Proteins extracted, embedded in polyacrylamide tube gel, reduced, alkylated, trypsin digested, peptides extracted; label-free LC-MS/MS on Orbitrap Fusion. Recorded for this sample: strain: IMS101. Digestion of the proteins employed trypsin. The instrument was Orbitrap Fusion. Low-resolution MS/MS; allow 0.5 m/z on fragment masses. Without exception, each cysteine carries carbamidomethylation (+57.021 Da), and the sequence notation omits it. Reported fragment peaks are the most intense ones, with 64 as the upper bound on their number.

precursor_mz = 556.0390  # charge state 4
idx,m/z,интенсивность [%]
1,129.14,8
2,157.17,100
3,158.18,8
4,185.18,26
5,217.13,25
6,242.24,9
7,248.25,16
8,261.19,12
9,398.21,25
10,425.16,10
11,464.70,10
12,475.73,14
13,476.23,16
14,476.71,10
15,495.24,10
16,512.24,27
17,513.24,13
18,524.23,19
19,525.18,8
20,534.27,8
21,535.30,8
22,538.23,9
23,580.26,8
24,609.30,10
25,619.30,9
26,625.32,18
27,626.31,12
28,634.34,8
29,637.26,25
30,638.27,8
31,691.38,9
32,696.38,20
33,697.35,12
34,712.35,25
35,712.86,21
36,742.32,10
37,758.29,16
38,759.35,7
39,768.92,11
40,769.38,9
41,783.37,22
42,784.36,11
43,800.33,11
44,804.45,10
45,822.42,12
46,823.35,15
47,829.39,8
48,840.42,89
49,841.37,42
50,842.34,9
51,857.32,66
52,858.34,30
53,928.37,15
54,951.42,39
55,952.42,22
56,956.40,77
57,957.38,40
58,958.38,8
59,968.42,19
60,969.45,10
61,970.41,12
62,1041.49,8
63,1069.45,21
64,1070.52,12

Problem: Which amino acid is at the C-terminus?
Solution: Residue: lysine (K).

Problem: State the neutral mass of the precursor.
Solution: 2220.127 Da, the result of (m/z minus 1.00728) times 4.

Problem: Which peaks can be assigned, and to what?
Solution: [(157.17, "a2+"), (840.42, "y9+"), (841.37, "y9+ 13C"), (951.42, "y10-NH3+"), (512.24, "y5+"), (185.18, "b2+"), (398.21, "y4+"), (783.37, "y8+"), (952.42, "y10-NH3+ 13C"), (696.38, "y7+"), (968.42, "y10+"), (625.32, "y6+"), (823.35, "y9-NH3+"), (513.24, "y5+ 13C"), (261.19, "y3+"), (822.42, "y9-H2O+"), (784.36, "y8+ 13C"), (495.24, "y5-NH3+"), (619.30, "y13++"), (691.38, "b13++"), (129.14, "y1-H2O+"), (1041.49, "b10+")]

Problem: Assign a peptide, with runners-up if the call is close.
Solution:
  AIVDGDHIYGVIQGSAINHGGK, probability 99%

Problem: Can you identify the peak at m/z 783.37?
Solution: At m/z 783.37 the ion is y8+, which denotes the last 8 residues (SAINHGGK), charge 1+.